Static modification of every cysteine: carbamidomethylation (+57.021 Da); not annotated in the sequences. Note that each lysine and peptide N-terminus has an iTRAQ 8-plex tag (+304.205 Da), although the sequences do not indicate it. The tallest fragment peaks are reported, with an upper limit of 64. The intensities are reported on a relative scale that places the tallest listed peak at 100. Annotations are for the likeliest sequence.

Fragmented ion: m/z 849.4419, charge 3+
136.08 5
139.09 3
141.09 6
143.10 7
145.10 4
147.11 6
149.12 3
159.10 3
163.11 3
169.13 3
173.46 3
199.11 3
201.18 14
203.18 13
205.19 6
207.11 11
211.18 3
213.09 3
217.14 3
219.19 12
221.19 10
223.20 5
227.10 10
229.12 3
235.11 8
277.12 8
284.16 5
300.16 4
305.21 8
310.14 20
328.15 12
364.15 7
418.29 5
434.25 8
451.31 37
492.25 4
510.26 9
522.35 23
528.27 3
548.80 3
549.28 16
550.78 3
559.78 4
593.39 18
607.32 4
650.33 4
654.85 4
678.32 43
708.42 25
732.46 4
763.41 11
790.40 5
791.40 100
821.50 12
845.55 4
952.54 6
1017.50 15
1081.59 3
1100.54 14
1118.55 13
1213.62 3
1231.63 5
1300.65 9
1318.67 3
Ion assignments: 451.31 is y1 | 522.35 is y2 | 593.39 is y3 | 708.42 is y4 | 821.50 is y5 | 952.54 is y6 | 1081.59 is y7 | 434.25 is b1 | 549.28 is b2 | 678.32 is b3 | 791.40 is b4 | 1017.50 is b6 | 1118.55 is b7 | 1231.63 is b8 | 1318.67 is b9 | 1100.54 is b7-H2O | 1213.62 is b8-H2O | 1300.65 is b9-H2O | 650.33 is a3 | 763.41 is a4 | 199.11 is internal PE-CO | 207.11 is internal SF-CO | 227.10 is internal PE | 235.11 is internal SF | 277.12 is internal FE | 300.16 is internal LDA | 310.14 is internal PET-H2O | 328.15 is internal PET | 364.15 is internal SFE
Candidates, best first:
1) EDEIPETISFEMLDAAK	confident, 99%
PTMs: only the fixed ones
Error: -1.7 ppm
Intensity explained: 71%

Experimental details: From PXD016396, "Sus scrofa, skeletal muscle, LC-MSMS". The sample derives from Sus scrofa domesticus. The digest was prepared with trypsin. The mass spectrometer used was Orbitrap Fusion, with HCD as the fragmentation method.